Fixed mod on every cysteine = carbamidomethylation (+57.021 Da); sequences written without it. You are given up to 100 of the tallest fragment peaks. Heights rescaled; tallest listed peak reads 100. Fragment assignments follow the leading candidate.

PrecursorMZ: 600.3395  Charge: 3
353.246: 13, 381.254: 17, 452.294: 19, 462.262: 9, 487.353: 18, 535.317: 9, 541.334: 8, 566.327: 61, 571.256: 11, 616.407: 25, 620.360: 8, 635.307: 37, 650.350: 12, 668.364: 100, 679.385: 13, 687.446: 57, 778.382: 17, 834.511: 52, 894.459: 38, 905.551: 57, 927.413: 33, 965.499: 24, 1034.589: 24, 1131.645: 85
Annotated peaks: y4 at 487.353, y5 at 616.407, y6 at 687.446, y7 at 834.511, y8 at 905.551, y9 at 1034.589, y10 at 1131.645, y10²⁺ at 566.327, b4 at 381.254, b5 at 452.294, b7 at 668.364, b9 at 894.459, b10 at 965.499, b6-H2O at 535.317, b7-H2O at 650.350
Assignment: PLGLATDPEAFAELKVK, near certain, 99%
Modifications: none | Molecular formula: C83H135N19O25 | Calculated mass: 1797.9877 Da | Bonds covered: 9 of 16 | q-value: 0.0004 | Neutral mass: 1797.997 Da

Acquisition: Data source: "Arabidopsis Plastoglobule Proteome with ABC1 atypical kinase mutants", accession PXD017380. The biological material was derived from Arabidopsis thaliana. Conditions of this sample: strain: Col-0; time: 2.5 weeks growth; medium: soil, 16 hour photoperiod. Digestion of the proteins employed trypsin. Instrument = Q Exactive.